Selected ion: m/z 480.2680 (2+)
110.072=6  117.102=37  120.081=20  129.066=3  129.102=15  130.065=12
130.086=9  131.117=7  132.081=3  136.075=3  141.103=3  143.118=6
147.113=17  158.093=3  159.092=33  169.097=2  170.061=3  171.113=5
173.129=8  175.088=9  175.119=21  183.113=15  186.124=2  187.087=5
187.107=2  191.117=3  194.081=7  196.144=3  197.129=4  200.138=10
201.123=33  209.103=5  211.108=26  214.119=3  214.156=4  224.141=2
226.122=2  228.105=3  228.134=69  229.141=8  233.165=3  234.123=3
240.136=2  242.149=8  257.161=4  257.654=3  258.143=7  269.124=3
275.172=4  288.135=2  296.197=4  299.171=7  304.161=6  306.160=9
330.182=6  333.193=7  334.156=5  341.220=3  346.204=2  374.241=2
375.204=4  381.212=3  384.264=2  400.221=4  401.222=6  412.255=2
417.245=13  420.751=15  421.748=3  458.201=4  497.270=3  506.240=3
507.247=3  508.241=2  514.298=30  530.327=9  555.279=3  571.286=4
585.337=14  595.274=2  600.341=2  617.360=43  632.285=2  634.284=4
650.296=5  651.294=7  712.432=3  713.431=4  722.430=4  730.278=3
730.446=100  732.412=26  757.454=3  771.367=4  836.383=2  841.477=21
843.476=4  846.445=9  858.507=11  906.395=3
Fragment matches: 175.12 [y1]; 304.16 [y2]; 417.25 [y3]; 514.30 [y4]; 257.65 [y4(2+)]; 585.34 [y5]; 732.41 [y6]; 846.45 [y7]; 228.13 [b2]; 375.20 [b3]; 158.09 [y1-17]; 400.22 [y3-17]; 497.27 [y4-17]; 211.11 [b2-17]; 200.14 [a2]; 120.08 [imm(F)]
Best hit: LNFAPLER - very strong, 99%
Modified residues: none
Theoretical neutral mass: 958.5236 Da
Share of listed intensity explained: 29%
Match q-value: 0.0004
From protein: Nardilysin (Nrdc, Q8BHG1)
Taxon: Mus musculus
Another precursor seems to contribute: VQLSLLER, 2+, precursor 479.29. Ions: 341.22 [b3]; 530.33 [y4]; 617.36 [y5]; 730.45 [y6]; 858.51 [y7]

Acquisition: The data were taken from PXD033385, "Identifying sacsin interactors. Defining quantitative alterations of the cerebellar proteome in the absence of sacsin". Species listed for the study: Homo sapiens and Mus musculus. Recorded for this sample: strain: C57BL/6; material: cerebellum; genotype: Sacs knockout; extract: whole tissue lysate (8 M urea); method: Orbitrap Exploris 480. Protease for the digest: trypsin. Frag. method: HCD.